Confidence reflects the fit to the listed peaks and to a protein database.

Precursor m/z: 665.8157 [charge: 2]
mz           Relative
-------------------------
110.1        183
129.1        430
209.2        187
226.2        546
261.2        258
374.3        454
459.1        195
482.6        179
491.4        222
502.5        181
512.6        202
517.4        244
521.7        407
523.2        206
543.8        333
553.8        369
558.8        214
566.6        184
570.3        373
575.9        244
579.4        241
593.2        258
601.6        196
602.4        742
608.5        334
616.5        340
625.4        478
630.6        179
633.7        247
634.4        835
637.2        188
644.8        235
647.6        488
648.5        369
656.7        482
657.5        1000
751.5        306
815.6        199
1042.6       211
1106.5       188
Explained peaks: y6 at 647.6; y12++ at 608.5; y1-H2O at 129.1; precursor-H2O++ at 656.7; imm. H at 110.1
Top candidate: DGEASSHSQLATK - 65%; or anything else - 35%
Observed mass: 1329.617 Da

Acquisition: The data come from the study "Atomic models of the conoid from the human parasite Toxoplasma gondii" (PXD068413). The specimen is from Toxoplasma gondii. Digestion protease: trypsin. Instrument: Orbitrap Eclipse. Low-resolution MS/MS; allow 0.5 m/z on fragment masses.